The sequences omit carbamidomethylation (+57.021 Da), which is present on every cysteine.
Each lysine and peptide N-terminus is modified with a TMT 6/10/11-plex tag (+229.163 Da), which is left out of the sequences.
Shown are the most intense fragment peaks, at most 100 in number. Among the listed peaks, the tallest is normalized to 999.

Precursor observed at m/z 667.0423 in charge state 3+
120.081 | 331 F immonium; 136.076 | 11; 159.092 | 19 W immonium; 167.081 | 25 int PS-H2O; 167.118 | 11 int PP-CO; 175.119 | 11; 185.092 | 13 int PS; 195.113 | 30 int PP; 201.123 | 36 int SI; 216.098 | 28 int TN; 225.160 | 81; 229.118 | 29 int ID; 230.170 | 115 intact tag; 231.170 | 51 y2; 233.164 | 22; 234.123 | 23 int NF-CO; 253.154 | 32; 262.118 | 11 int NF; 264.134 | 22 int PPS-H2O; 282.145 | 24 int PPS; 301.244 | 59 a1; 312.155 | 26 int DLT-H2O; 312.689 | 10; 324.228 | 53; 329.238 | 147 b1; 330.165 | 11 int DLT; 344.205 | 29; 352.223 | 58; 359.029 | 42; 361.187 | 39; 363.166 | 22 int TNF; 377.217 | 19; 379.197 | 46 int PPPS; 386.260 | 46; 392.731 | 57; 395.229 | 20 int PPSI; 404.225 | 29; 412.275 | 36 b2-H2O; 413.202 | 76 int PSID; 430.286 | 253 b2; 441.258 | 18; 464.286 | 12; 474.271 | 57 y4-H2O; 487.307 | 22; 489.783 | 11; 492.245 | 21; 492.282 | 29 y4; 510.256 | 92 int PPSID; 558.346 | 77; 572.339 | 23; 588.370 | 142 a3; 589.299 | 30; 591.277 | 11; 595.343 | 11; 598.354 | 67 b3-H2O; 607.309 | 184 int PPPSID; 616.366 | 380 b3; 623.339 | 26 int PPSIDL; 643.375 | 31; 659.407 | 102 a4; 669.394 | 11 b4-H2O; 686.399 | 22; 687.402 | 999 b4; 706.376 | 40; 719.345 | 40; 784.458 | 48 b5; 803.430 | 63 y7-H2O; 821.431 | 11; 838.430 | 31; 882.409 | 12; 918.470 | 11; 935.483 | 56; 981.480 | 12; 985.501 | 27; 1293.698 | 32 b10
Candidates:
1) VTWAPPPSIDLTNFLV	almost certain
Mods: only the fixed ones; Source protein: Fibronectin (FN1, P02751); Residues: 1376-1391; Organism: Homo sapiens; Termini: one end was not made by the enzyme; Stretches of unproven order: P6-D10, L11-T12, N13-F14, L15-V16

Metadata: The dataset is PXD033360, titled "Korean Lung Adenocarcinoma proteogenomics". Species of origin: Homo sapiens. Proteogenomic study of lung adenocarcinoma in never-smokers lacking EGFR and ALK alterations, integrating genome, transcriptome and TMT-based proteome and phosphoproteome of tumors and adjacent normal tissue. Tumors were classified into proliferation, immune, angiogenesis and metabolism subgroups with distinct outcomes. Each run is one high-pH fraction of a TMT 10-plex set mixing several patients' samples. Conditions of this sample: material: lung tissue; clinical group: never-smoker lung adenocarcinoma without EGFR or ALK alteration; extract: tryptic peptides, high-pH reversed-phase fraction, global proteome; fraction: 20. The digesting enzyme was trypsin. For these measurements the instrument was Q Exactive and fragmentation was done by HCD.